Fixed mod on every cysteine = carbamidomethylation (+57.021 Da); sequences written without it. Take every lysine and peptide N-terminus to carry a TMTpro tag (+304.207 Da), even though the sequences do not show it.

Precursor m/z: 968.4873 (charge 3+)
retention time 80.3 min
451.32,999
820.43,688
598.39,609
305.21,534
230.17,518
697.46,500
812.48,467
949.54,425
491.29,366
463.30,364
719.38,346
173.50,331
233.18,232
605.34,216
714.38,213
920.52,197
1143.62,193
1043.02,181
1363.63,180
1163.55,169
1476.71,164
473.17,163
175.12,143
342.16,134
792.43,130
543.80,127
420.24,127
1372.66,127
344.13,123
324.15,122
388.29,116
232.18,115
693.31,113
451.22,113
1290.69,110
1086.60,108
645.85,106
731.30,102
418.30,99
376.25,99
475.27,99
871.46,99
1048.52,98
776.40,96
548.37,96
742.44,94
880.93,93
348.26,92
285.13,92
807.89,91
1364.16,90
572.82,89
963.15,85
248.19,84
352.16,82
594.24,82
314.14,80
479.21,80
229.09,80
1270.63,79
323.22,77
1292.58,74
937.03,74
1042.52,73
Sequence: WNNTPMDEALHFGHHDVFK (high, 99%)
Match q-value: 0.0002 | Protein match: Glutaminase kidney isoform, mitochondrial (Gls, P13264) | Observed mass: 2902.440 Da | Residues the ladder does not order: P5-M6
Assignments: 451.32: y1, 820.43: b4, 598.39: y2, 305.21: cleaved tag, 697.46: y3, 812.48: y4, 949.54: y5, 491.29: b1, 463.30: a1, 719.38: b3, 605.34: b2, 714.38: y9²⁺, 1143.62: y7, 1363.63: b9, 1163.55: b7, 1476.71: b10, 473.17: int PMDE, 342.16: int HFG, 792.43: a4, 543.80: y6²⁺, 344.13: int PMD, 1290.69: y8, 1086.60: y6, 645.85: y8²⁺, 475.27: y5²⁺, 1048.52: b6, 880.93: b12²⁺, 285.13: int HF, 352.16: int HDV, 479.21: int HFGH, 229.09: int NN, 1292.58: b8, 1042.52: y15²⁺

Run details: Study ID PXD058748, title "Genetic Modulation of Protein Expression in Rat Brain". This sample is of Rattus norvegicus origin. The sample: material: whole brain. Proteins were cut into peptides with trypsin. Instrument and fragmentation method: Orbitrap Fusion, HCD.